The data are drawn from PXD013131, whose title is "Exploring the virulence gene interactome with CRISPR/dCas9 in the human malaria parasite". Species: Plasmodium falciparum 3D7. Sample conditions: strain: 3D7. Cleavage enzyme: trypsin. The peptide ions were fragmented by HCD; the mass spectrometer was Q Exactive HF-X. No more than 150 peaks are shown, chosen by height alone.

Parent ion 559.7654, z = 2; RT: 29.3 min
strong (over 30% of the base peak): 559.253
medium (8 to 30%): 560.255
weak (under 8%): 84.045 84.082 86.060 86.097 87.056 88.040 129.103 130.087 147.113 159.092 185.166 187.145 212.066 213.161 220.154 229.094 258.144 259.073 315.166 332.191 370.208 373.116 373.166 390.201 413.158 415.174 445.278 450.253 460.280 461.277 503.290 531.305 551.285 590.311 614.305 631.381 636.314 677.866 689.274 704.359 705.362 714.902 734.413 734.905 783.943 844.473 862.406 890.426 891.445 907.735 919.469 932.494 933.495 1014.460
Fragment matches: immonium L/I at 86.10 | y1-H2O at 129.10 | y1 at 147.11 | immonium K-NH3 at 84.08 | y1-NH3 at 130.09 | b2 at 229.09 | y6 at 704.36 | immonium W at 159.09 | y3 at 390.20 | a1 at 87.06 | b2-NH3 at 212.07 | y5 at 590.31 | y7 at 890.43 | y6 isotope at 705.36 | y2-H2O at 258.14 | immonium E-H2O at 84.05 | y4 at 503.29 | y3-NH3 at 373.17 | internal-NSI at 315.17 | b3 at 415.17
Assignment: NNWNSINEK
Confidence: 99%
Modified residues: none
Formula: C47H71N15O17
Theoretical neutral mass: 1117.5152 Da
Precursor error: +0.9 ppm
Source protein: Uncharacterized protein (PF3D7_1036900, A0A143ZYL5)
Position in protein: 1581-1589
Taxon: Plasmodium falciparum